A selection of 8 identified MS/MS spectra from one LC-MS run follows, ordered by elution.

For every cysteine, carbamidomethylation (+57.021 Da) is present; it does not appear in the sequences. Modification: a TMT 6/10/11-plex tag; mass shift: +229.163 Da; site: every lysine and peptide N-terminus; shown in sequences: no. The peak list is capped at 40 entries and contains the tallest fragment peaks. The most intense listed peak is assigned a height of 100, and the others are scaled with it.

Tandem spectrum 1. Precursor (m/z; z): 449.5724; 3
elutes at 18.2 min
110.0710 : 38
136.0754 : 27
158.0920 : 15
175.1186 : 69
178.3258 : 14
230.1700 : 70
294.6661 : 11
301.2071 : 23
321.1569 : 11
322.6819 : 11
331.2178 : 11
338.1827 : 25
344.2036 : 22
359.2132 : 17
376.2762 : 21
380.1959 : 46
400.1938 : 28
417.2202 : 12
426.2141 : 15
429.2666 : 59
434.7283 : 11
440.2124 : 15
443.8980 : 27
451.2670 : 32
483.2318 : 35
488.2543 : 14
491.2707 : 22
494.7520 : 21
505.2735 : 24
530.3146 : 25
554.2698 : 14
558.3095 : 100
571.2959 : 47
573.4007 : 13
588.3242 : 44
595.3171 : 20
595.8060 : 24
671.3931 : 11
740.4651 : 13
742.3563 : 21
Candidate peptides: {"EERDHLYR": "99%"}
Matched intensity: 53%
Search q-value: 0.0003
Source protein: Zinc finger HIT domain-containing protein 2 (ZNHIT2, Q9UHR6)
Position in protein: 328-335
Peak annotations: 230.1700 (intact tag) | 175.1186 (y1) | 571.2959 (y4-NH3) | 380.1959 (b4²⁺) | 588.3242 (y4) | 110.0710 (H immonium) | 451.2670 (y3) | 443.8980 (prec-NH3³⁺) | 136.0754 (Y immonium) | 338.1827 (y2) | 742.3563 (b4-NH3) | 494.7520 (y7²⁺) | 359.2132 (b1) | 158.0920 (y1-NH3) | 440.2124 (b5-NH3²⁺) | 488.2543 (b2) | 321.1569 (y2-NH3) | 294.6661 (y4²⁺) | 331.2178 (a1) | 322.6819 (b3²⁺)

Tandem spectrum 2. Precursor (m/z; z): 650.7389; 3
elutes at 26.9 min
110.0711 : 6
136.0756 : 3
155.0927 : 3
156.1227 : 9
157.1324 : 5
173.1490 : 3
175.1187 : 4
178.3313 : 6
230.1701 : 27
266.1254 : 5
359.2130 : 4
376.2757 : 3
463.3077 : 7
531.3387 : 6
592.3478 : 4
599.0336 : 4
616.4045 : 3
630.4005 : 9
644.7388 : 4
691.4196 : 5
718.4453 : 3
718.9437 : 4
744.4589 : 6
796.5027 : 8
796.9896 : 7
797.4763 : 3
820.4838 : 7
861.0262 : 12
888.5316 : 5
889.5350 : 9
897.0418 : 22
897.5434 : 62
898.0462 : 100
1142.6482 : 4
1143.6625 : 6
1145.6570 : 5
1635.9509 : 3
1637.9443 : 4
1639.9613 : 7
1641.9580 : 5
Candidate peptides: {"EGKKEVESK": "90%"}
Matched intensity: 21%
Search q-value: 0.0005
Source protein: PC4 and SFRS1-interacting protein (PSIP1, O75475)
Position in protein: 252-260
Peak annotations: 230.1701 (intact tag) | 630.4005 (b5²⁺) | 796.5027 (y8²⁺) | 463.3077 (y2) | 531.3387 (y8³⁺) | 744.4589 (b7²⁺) | 691.4196 (y4) | 592.3478 (y3) | 644.7388 (prec-H2O³⁺) | 359.2130 (b1) | 376.2757 (y1)

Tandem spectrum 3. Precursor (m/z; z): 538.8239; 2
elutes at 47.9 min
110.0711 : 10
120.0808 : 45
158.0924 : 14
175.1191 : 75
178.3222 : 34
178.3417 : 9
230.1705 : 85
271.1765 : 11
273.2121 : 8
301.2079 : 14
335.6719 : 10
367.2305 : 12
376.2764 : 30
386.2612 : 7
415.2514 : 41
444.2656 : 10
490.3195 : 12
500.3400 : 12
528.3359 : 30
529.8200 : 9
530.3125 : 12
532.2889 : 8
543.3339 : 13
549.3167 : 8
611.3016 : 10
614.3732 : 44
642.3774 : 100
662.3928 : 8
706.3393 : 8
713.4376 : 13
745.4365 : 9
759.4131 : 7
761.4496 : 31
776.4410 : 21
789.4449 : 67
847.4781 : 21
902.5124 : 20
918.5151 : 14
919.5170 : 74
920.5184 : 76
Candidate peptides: {"ANINFLR": "99%"}
Matched intensity: 58%
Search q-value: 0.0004
Source protein: DNA-directed RNA polymerase III subunit RPC1 (POLR3A, O14802)
Position in protein: 399-405
Peak annotations: 642.3774 (b4) | 230.1705 (intact tag) | 175.1191 (y1) | 789.4449 (b5) | 120.0808 (F immonium) | 415.2514 (b2) | 761.4496 (a5) | 528.3359 (b3) | 776.4410 (y6) | 301.2079 (b1) | 158.0924 (y1-NH3) | 500.3400 (a3) | 530.3125 (prec-NH3²⁺) | 271.1765 (y2-NH3) | 529.8200 (prec-H2O²⁺) | 273.2121 (a1) | 549.3167 (y4) | 532.2889 (y4-NH3) | 662.3928 (y5) | 759.4131 (y6-NH3)

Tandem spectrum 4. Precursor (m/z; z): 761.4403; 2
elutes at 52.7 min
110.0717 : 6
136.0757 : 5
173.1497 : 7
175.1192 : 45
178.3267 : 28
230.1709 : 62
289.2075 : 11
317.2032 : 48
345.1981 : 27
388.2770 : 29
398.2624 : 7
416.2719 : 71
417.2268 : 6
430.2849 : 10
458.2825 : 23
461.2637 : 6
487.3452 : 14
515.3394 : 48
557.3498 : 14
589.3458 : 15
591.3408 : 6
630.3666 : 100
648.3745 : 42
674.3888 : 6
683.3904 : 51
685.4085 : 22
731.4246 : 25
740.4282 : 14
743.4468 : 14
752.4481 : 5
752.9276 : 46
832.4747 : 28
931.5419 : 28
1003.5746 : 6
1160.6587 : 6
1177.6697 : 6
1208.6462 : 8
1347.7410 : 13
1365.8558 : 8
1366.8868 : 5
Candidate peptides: {"DIVQFVPYRR": "99%"}
Matched intensity: 46%
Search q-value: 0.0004
Source protein: Copine-1 (CPNE1, Q99829)
Position in protein: 479-488
Peak annotations: 230.1709 (intact tag) | 317.2032 (a1) | 752.9276 (prec-NH3²⁺) | 175.1192 (y1) | 931.5419 (b6) | 832.4747 (b5) | 345.1981 (b1) | 458.2825 (b2) | 685.4085 (b4) | 589.3458 (y9²⁺) | 557.3498 (b3) | 1347.7410 (b9) | 430.2849 (a2) | 417.2268 (internal PYR) | 674.3888 (b9²⁺) | 1177.6697 (y9) | 591.3408 (y4) | 1160.6587 (y9-NH3) | 752.4481 (prec-H2O²⁺) | 136.0757 (Y immonium)

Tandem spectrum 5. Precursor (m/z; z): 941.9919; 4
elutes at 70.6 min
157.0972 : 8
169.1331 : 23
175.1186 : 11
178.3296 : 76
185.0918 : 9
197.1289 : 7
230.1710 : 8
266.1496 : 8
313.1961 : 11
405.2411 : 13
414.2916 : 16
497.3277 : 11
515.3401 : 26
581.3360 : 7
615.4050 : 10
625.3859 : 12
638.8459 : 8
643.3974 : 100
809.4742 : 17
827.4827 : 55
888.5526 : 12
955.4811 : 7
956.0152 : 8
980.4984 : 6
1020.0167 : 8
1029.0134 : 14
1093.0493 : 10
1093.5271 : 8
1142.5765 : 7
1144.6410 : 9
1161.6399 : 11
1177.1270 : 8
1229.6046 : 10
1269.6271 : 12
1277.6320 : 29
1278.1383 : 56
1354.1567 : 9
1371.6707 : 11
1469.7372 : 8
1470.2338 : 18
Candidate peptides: {"ALTQPSPVSTPSSVQFFLQEDDSADRKAER": "90%"}
Matched intensity: 70%
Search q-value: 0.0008
Source protein: Anion exchange protein 2 (SLC4A2, P04920)
Position in protein: 139-168
Peak annotations: 643.3974 (b4) | 1278.1383 (y20²⁺+i) | 827.4827 (b6) | 1277.6320 (y20²⁺) | 515.3401 (b3) | 169.1331 (internal PV-CO) | 1470.2338 (y24²⁺+i) | 809.4742 (b6-H2O) | 414.2916 (b2) | 888.5526 (y5) | 625.3859 (b4-H2O) | 1371.6707 (y22²⁺) | 175.1186 (y1) | 1161.6399 (y8) | 497.3277 (b3-H2O) | 615.4050 (a4) | 185.0918 (internal PS) | 1144.6410 (y8-NH3) | 638.8459 (y9²⁺) | 230.1710 (intact tag) | 1020.0167 (y15-NH3²⁺) | 1469.7372 (y24²⁺) | 157.0972 (internal PS-CO) | 197.1289 (internal PV) | 581.3360 (y8²⁺)

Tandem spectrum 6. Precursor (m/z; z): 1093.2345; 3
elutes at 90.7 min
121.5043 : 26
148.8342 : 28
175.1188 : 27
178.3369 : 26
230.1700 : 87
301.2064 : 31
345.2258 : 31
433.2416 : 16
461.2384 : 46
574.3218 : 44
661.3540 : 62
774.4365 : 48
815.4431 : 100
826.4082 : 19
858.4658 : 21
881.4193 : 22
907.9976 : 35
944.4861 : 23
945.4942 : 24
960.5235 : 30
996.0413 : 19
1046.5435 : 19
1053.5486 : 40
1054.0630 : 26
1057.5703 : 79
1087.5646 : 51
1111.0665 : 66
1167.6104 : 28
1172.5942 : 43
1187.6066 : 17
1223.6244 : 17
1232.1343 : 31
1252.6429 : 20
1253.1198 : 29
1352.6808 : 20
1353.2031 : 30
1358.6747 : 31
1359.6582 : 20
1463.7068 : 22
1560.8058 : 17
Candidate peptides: {"ACISIGNQNFEVKADDLEPIMELGR": "99%"}
Matched intensity: 81%
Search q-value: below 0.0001
Source protein: Dual specificity mitogen-activated protein kinase kinase 6 (MAP2K6, P52564)
Position in protein: 37-61
Peak annotations: 815.4431 (y7) | 230.1700 (intact tag) | 1057.5703 (y9) | 1111.0665 (b16²⁺) | 661.3540 (b4) | 1087.5646 (prec-NH3³⁺) | 774.4365 (b5) | 461.2384 (b2) | 574.3218 (b3) | 1172.5942 (y10) | 1053.5486 (b15²⁺) | 907.9976 (y14²⁺) | 1232.1343 (b18²⁺) | 345.2258 (y3) | 1358.6747 (y12) | 301.2064 (b1) | 960.5235 (b13²⁺) | 1167.6104 (b17²⁺) | 175.1188 (y1) | 945.4942 (b7) | 944.4861 (y8) | 1463.7068 (b11) | 858.4658 (y13²⁺) | 1352.6808 (y22²⁺) | 1252.6429 (y20²⁺) | 996.0413 (b14²⁺) | 1223.6244 (b18-NH3²⁺) | 1187.6066 (b9) | 433.2416 (a2)

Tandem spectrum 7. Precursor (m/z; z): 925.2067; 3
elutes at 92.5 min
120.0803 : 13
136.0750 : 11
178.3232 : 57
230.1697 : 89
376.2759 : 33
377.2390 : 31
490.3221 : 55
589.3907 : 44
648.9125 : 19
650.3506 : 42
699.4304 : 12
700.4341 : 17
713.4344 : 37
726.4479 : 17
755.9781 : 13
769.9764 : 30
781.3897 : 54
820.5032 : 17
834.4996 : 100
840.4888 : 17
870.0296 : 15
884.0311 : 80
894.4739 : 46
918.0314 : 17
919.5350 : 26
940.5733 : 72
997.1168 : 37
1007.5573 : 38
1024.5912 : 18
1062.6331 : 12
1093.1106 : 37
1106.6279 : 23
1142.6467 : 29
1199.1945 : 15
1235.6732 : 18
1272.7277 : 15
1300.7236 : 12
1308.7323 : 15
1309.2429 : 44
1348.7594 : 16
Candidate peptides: {"FLVHNVKELEVLLMCNK": "99%"}
Matched intensity: 82%
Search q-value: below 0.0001
Source protein: Large ribosomal subunit protein eL32 (RPL32, P62910)
Position in protein: 77-93
Peak annotations: 834.4996 (b10²⁺) | 230.1697 (intact tag) | 884.0311 (b11²⁺) | 940.5733 (b12²⁺) | 490.3221 (b2) | 781.3897 (y4) | 894.4739 (y5) | 589.3907 (b3) | 650.3506 (y3) | 1007.5573 (y6) | 713.4344 (b8²⁺) | 1093.1106 (y14²⁺) | 997.1168 (b13²⁺) | 376.2759 (y1) | 377.2390 (b1) | 769.9764 (b9²⁺) | 1142.6467 (b15²⁺) | 919.5350 (prec-NH3³⁺) | 1106.6279 (y7) | 648.9125 (b7²⁺) | 1235.6732 (y8) | 1024.5912 (y13²⁺) | 918.0314 (y11²⁺) | 726.4479 (b4) | 840.4888 (b5) | 1348.7594 (y9) | 1199.1945 (y16²⁺) | 120.0803 (F immonium) | 1062.6331 (b14²⁺)

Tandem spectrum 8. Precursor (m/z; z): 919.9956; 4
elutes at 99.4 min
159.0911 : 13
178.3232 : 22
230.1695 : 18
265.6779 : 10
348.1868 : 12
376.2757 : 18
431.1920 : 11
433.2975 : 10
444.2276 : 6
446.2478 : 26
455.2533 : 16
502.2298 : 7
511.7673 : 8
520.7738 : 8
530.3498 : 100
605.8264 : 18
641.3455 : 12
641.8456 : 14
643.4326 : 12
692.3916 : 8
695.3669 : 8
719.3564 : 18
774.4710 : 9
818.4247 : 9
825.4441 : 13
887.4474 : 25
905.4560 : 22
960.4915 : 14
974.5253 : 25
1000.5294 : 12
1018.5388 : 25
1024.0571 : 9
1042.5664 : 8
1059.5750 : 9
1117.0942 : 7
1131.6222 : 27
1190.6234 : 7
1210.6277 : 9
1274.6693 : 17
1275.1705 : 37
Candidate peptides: {"GGHVDLTMLGAMQVSKYGDLANWMIPGK": "90%"}
Matched intensity: 48%
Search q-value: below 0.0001
Source protein: Succinyl-CoA:3-ketoacid coenzyme A transferase 1, mitochondrial (OXCT1, P55809)
Position in protein: 391-418
Peak annotations: 530.3498 (y3) | 446.2478 (b7-H2O²⁺) | 376.2757 (y1) | 605.8264 (b10²⁺) | 230.1695 (intact tag) | 455.2533 (b7²⁺) | 641.8456 (b11²⁺+i) | 159.0911 (W immonium) | 643.4326 (y4) | 348.1868 (b5²⁺) | 641.3455 (b11²⁺) | 433.2975 (y2) | 265.6779 (y3²⁺) | 774.4710 (y5) | 511.7673 (b8-H2O²⁺) | 1042.5664 (b16²⁺) | 520.7738 (b8²⁺) | 695.3669 (b5)
Apparently also in the isolation window: SWTDVSLLPAFDAVGQLSSGTKPNPQVYSR, 4+, precursor 920.49. Ions: 719.3564 (b4) | 818.4247 (b5) | 905.4560 (b6) | 960.4915 (y8) | 1018.5388 (b7) | 1131.6222 (b8)

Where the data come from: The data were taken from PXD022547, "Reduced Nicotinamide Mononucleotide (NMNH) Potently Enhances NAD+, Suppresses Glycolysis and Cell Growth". The sample was obtained from Homo sapiens. Sample conditions: material: cultured cells. Digested with trypsin. The spectra come from Orbitrap Fusion Lumos, and fragmentation was by HCD.